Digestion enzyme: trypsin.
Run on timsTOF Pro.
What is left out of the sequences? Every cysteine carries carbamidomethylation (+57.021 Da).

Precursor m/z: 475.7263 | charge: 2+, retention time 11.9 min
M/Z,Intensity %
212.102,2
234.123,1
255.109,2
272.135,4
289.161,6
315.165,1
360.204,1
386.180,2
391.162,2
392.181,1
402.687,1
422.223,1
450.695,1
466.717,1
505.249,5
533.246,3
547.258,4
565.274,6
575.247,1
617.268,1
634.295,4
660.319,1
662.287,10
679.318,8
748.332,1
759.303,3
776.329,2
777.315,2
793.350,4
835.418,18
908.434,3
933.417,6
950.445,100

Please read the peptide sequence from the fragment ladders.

Precursor m/z = 475.7263, charge = 2+, neutral mass = 949.438 Da.

The y-ion series, read from the C-terminus, with a start of 19.018 (water plus a proton):
y2 289.161: +270.143 = a gap, perhaps N + R
y4 565.274: +276.113 = a gap, perhaps E + F
y5 679.318: +114.044 = N
y6 835.418: +156.100 = R
Gap from the last y ion to MH+: 115.03 = D

The b series is read from the N-terminus and starts from a proton (1.007):
b2 272.135: +271.128 = a gap, perhaps D + R
b3 386.180: +114.045 = N
b4 533.246: +147.066 = F
b5 662.287: +129.041 = E
b6 776.329: +114.042 = N
(MH+ - H2O) less the final b ion: 156.11 = R

Match = DRNFENR, mass (calc.) = 949.437 Da.

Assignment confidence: firm, 99%
Labelled peaks: [(950.445, "precursor"), (835.418, "y6"), (662.287, "b5"), (679.318, "y5"), (565.274, "y4"), (289.161, "y2"), (505.249, "a4"), (634.295, "a5"), (272.135, "b2"), (547.258, "y4-H2O"), (759.303, "b6-NH3"), (533.246, "b4"), (255.109, "b2-NH3"), (776.329, "b6"), (391.162, "NFE internal"), (386.180, "b3"), (748.332, "a6"), (466.717, "precursor-H2O++")]